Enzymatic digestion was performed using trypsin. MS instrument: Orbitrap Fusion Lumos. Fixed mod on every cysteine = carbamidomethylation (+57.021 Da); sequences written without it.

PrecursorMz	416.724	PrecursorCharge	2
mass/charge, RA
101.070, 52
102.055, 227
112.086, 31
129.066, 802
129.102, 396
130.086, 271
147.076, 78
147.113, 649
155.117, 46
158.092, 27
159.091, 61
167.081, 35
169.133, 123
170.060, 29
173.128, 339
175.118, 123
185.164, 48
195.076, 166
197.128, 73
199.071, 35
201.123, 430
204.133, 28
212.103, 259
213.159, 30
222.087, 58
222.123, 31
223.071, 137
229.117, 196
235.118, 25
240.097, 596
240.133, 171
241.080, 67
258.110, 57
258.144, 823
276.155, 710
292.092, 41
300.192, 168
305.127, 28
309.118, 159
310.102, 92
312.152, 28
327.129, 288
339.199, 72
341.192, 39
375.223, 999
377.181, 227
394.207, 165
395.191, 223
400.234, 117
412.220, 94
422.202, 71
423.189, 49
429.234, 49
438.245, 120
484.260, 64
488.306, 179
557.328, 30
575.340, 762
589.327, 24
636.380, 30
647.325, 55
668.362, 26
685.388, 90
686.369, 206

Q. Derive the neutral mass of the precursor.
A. It is 831.433 Da, since (m/z − 1.00728) × 2 gives that value.

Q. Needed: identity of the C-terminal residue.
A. Lysine (K).

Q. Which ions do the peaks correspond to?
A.
- 147.113: y1+
- 276.155: y2+
- 375.223: y3+
- 488.306: y4+
- 575.340: y5+
- 258.110: b2+
- 129.102: y1-H2O+
- 130.086: y1-NH3+
- 258.144: y2-H2O+
- 557.328: y5-H2O+
- 685.388: y6-H2O+
- 686.369: y6-NH3+
- 240.097: b2-H2O+
- 241.080: b2-NH3+
- 327.129: b3-H2O+
- 102.055: a1+
- 173.128: int(SI-CO)
- 185.164: int(IV-CO)
- 201.123: int(SI)
- 213.159: int(IV)
- 229.117: int(VE)
- 300.192: int(SIV)
- 429.234: int(SIVE)
- 101.070: imm Q

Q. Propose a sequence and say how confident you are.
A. EQSIVEK
Match confidence: probable, 85%
Runners-up: EQSLVEK (outside chance, 10%)
I/L variants: identical fragment masses.

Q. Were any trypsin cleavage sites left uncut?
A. None.

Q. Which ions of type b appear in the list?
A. b2.

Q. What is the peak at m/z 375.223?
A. m/z 375.223: y3+, the last 3 residues (VEK), charge 1+.